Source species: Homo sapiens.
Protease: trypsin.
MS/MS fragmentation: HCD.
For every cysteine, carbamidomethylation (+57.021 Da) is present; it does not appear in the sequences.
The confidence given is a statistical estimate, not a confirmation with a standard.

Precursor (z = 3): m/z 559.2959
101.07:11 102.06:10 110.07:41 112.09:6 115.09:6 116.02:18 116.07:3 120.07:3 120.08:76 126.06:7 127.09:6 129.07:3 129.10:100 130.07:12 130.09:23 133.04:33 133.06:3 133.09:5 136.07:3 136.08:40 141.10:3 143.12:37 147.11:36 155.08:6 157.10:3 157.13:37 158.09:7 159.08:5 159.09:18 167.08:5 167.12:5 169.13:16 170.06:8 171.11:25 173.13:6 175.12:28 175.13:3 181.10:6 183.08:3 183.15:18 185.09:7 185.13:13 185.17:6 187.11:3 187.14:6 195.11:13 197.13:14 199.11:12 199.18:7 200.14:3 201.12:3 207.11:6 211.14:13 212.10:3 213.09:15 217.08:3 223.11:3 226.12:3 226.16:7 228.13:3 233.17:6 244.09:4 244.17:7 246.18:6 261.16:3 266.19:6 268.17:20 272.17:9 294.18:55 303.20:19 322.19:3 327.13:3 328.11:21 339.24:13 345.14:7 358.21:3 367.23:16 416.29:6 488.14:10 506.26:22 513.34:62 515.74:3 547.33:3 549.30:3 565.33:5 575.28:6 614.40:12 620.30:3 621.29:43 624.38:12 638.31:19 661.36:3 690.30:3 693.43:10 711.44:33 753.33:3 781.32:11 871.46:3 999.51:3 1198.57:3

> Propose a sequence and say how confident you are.
ALPPVPDDCPTPLGVK [0.99]

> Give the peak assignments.
* 129.10 = y1-H2O
* 513.34 = y5
* 294.18 = internal-PPV
* 621.29 = internal-PPVPDD
* 157.13 = a2
* 147.11 = y1
* 133.04 = imm C(cam)
* 711.44 = y7
* 130.09 = y1-NH3
* 506.26 = internal-PPVPD
* 328.11 = internal-PDD
* 268.17 = internal-PLG
* 303.20 = y3
* 367.23 = internal-PLGV
* 185.13 = b2
* 693.43 = y7-H2O
* 488.14 = internal-PDDC
* 246.18 = y2
* 416.29 = y4
* 565.33 = internal-PTPLGV
* 167.12 = b2-H2O
* 871.46 = y8
* 1198.57 = y11

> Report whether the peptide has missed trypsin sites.
There are none.

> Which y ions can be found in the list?
y1, y2, y3, y4, y5, y7, y8 and y11.

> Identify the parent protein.
Prostaglandin G/H synthase 2 (PTGS2, P35354), residues 137 to 152.